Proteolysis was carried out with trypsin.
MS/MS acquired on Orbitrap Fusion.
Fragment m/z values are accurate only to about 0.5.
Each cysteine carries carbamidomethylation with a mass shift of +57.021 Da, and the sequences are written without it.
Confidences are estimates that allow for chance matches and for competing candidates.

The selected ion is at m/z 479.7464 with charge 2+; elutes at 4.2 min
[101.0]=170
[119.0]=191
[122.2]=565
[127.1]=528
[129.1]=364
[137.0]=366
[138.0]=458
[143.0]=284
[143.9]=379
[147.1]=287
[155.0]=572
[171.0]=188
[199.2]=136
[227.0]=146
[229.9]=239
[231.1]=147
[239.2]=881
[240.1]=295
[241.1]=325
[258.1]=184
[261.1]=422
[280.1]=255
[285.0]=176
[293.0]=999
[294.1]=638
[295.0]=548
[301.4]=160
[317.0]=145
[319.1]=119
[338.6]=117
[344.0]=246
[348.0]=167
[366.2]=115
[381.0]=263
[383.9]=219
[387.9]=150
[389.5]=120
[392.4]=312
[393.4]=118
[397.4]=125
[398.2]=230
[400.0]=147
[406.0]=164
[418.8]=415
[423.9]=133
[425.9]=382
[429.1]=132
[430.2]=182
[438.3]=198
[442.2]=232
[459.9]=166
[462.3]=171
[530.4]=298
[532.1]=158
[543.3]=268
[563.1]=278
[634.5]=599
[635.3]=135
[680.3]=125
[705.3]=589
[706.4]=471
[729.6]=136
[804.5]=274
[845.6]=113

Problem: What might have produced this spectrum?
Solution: GPVAAEASEK - firm, 99%

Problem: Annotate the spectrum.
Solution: 127.1 -> a2, 129.1 -> y1-18, 137.0 -> b2-18, 147.1 -> y1, 155.0 -> b2, 258.1 -> y2-18, 563.1 -> y5, 634.5 -> y6, 635.3 -> y6+i, 705.3 -> y7, 804.5 -> y8

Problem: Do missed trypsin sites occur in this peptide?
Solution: No site was missed.

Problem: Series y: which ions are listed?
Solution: y1, y5, y6, y7 and y8.